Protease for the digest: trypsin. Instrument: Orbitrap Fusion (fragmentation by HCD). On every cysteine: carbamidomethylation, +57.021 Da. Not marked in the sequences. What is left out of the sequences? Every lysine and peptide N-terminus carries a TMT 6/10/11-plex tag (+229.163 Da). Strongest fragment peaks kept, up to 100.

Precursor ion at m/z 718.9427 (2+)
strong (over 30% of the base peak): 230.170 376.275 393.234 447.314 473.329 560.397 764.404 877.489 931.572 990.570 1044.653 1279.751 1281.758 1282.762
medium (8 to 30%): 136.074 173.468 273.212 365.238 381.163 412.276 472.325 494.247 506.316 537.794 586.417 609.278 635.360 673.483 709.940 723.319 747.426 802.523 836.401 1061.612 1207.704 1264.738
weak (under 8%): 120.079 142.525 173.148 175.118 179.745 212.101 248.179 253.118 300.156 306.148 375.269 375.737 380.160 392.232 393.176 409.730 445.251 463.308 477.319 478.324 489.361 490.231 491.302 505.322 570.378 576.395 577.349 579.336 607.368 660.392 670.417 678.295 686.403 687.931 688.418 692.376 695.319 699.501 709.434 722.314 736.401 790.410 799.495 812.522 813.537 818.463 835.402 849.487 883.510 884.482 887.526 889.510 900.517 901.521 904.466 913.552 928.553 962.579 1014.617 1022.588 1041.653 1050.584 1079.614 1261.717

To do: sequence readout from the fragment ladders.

The neutral mass is 1435.871 Da for the 2+ precursor at m/z 718.9427.

y-ion ladder, read starting at the C-terminus, from H2O plus a proton (19.018):
y1 376.275: +357.257 = K(+229.16)
y2 447.314: +71.039 = A
y3 560.397: +113.083 = L/I
y4 673.483: +113.086 = L/I
y5 802.523: +129.040 = E
y6 931.572: +129.049 = E
y7 1044.653: +113.081 = L/I
The gap from the last y ion to the whole peptide (MH+) is 392.23, which corresponds to Y with the terminal +229.16

In the b series, reading runs from the N-terminus and begins at a proton (1.007):
b1 393.234: +392.227 = Y with the terminal +229.16
b2 506.316: +113.082 = L/I
b3 635.360: +129.044 = E
b4 764.404: +129.044 = E
b5 877.489: +113.085 = L/I
b6 990.570: +113.081 = L/I
b7 1061.612: +71.042 = A
MH+ less water exceeds the last b ion by 357.26, corresponding to K(+229.16)

Match: YIEELIAK, calculated mass 1435.869 Da. Caveat: nothing in these steps tells L from I.

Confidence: confident
Assigned peaks:
136.074 → immonium Y
230.170 → intact tag
365.238 → a1
376.275 → y1
393.234 → b1
447.314 → y2
478.324 → a2
506.316 → b2
560.397 → y3
607.368 → a3
635.360 → b3
673.483 → y4
709.940 → precursor-18^2+
764.404 → b4
802.523 → y5
849.487 → a5
877.489 → b5
913.552 → y6-18
931.572 → y6
962.579 → a6
990.570 → b6
1044.653 → y7
1061.612 → b7